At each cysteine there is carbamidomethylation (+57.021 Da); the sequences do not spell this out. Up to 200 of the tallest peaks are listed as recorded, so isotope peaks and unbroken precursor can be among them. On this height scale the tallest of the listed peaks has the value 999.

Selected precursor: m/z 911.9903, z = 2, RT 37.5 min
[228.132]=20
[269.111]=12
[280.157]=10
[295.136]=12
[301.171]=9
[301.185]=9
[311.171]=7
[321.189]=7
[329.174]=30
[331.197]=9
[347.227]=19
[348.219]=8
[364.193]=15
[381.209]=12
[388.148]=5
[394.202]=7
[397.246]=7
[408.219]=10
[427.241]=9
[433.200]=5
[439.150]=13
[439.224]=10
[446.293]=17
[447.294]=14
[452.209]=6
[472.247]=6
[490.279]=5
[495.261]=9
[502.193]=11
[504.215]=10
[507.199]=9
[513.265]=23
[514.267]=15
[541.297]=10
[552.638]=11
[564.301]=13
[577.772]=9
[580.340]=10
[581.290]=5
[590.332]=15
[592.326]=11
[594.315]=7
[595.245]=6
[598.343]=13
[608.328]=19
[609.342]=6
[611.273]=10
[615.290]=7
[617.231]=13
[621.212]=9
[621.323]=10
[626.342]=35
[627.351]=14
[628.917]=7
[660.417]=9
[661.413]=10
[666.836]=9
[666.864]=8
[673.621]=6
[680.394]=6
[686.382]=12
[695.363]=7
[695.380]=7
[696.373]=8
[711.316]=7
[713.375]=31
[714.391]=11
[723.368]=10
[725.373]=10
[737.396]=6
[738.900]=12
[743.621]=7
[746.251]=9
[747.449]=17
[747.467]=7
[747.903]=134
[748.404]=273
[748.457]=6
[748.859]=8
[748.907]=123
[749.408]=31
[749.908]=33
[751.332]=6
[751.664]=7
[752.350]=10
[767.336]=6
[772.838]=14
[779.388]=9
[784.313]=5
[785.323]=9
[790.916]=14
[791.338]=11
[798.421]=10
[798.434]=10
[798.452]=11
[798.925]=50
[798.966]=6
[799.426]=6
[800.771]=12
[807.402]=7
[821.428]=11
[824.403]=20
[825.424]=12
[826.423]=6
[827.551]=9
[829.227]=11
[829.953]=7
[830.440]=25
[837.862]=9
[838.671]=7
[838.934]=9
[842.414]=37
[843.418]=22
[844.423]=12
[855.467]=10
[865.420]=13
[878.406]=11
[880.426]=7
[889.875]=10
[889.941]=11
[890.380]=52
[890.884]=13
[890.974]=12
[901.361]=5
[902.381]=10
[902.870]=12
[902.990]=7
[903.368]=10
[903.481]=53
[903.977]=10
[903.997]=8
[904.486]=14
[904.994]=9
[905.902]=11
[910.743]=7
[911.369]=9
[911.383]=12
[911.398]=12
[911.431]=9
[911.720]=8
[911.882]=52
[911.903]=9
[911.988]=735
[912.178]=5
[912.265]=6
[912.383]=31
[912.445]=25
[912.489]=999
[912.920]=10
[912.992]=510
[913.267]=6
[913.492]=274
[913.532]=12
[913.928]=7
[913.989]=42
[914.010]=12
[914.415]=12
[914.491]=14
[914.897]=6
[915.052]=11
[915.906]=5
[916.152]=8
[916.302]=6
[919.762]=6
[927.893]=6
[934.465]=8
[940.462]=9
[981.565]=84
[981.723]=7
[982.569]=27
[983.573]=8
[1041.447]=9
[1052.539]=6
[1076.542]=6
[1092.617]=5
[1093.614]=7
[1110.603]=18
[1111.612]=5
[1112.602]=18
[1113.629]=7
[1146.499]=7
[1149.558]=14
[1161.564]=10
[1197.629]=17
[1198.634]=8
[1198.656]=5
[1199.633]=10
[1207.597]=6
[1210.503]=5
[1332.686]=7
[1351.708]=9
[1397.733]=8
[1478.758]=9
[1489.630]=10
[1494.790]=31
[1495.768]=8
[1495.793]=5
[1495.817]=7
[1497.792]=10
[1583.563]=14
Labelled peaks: 347.227: y3 +TVK, 446.293: y4 +V, 660.417: y6 +TL, 747.449: y7 +S, 981.565: y9 +PH, 1110.603: y10 +E, 1197.629: y11 +S, 1397.733: y13 +SL, 1494.790: y14 +P, 747.903: y14²⁺, 798.434: y15²⁺ +T, 228.132: b3 +GGL, 329.174: b4 +T, 513.265: b6 +PS, 626.342: b7 +L, 713.375: b8 +S, 842.414: b9 +E, 1076.542: b11 +PH, 838.934: b17²⁺, 738.900: y14-H2O²⁺, 311.171: b4-H2O, 408.219: b5-H2O, 495.261: b6-H2O, 608.328: b7-H2O, 695.363: b8-H2O, 824.403: b9-H2O, 301.185: a4, 902.990: parent-H2O²⁺, 903.481: parent-NH3²⁺, 911.988: parent²⁺, 439.224: internal-HSTL, 514.267: b6 isotope, 627.351: b7 isotope, 843.418: b9 isotope, 844.423: b9 2nd isotope, 903.977: parent-NH3²⁺ isotope, 904.486: parent-NH3²⁺ 2nd isotope, 904.994: parent-NH3²⁺ 3rd isotope, 982.569: y9 isotope, 983.573: y9 2nd isotope, 1111.612: y10 isotope, 1198.634: y11 isotope, 1199.633: y11 2nd isotope, 1495.793: y14 isotope
Sequence: GGLTPSLSEPHSTLVTVK
Certainty: 99%
Bonds covered: 12 of 17; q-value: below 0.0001; Precursor neutral mass: 1821.966 Da; Peptide ends: one end was not made by the enzyme

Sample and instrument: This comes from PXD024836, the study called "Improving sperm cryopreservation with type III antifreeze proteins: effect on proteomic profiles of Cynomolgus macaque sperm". The sample: organism: Macaca fascicularis; material: sperm. For digestion, trypsin was used. The mass spectrometer used for acquisition was timsTOF Pro.